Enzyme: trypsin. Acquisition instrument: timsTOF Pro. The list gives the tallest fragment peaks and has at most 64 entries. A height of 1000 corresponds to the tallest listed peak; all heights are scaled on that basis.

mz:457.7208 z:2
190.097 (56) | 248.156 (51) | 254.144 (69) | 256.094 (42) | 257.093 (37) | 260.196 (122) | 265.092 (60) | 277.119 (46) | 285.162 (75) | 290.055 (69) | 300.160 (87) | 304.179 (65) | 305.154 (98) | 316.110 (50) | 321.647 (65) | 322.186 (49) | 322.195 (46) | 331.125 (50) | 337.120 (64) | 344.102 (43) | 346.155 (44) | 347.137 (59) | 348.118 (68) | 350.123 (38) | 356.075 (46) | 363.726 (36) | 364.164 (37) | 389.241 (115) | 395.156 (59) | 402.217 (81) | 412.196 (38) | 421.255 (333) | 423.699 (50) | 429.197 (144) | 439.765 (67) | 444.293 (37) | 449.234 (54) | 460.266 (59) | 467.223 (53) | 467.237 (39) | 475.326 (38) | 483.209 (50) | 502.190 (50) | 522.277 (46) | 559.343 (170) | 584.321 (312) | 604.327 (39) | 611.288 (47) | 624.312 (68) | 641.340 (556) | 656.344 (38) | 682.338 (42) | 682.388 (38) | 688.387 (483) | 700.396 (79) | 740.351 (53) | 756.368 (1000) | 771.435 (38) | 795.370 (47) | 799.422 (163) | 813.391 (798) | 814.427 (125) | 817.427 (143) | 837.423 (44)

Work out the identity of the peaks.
{"y2 +FR": 322.19, "y3 +V": 421.26, "y4 +Y": 584.32, "y5 +G": 641.34, "y6 +D": 756.37, "y7 +G": 813.39, "b4": 331.13, "y2-H2O": 304.18, "y5-NH3": 624.31, "y7-H2O": 795.37, "b3-H2O": 256.09}

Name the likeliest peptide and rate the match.
TGDGYVFR
Est. probability: 0.99

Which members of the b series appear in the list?
b4.

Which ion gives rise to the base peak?
The peak at m/z 756.368 is y6: the last 6 residues (DGYVFR), charge 1+.

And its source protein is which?
Bifunctional glutamine synthetase adenylyltransferase/adenylyl-removing enzyme (glnE, Q9A4S7), residues 254 to 261.

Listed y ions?
y2, y3, y4, y5, y6 and y7.